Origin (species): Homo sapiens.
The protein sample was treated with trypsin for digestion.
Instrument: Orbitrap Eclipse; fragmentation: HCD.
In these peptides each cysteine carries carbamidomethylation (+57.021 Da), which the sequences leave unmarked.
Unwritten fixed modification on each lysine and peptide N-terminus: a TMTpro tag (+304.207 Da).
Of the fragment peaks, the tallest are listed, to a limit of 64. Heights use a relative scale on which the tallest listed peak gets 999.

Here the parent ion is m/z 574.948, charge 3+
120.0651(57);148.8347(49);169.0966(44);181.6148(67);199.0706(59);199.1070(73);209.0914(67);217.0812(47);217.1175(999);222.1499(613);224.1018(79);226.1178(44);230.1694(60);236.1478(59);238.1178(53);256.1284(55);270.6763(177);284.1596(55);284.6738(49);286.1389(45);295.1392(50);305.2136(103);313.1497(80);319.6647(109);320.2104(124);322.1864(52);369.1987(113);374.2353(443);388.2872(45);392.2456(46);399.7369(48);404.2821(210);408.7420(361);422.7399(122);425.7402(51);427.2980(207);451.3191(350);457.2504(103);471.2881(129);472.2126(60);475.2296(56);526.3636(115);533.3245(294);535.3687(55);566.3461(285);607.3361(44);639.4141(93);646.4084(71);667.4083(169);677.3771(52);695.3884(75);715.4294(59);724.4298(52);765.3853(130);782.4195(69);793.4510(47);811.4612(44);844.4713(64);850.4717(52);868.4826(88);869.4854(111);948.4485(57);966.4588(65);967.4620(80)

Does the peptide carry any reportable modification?
The answer is yes: phosphorylation on S1.

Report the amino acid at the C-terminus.
T = threonine.

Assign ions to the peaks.
120.07 -> y1 | 217.12 -> y2 | 472.21 -> b1 | 765.39 -> b4 | 966.46 -> b7 | 199.11 -> y2-H2O | 471.29 -> b2-H3PO4 | 667.41 -> b4-H3PO4 | 724.43 -> b5-H3PO4 | 811.46 -> b6-H3PO4 | 868.48 -> b7-H3PO4 | 948.45 -> b7-H2O | 226.12 -> internal GPA | 238.12 -> internal PAS-H2O | 256.13 -> internal PAS | 286.14 -> internal GVE | 313.15 -> internal SGPA | 305.21 -> tag ion

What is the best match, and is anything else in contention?
1. S[Phospho]PPVGSGPASGVEPT 99%

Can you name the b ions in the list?
b1, b4 and b7.

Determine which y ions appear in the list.
y1 and y2.

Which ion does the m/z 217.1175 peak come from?
The ion at m/z 217.1175 is y2, corresponding to the last 2 residues (PT), charge 1+.

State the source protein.
Steroid receptor RNA activator 1 (SRA1, Q9HD15), residues 75 to 89.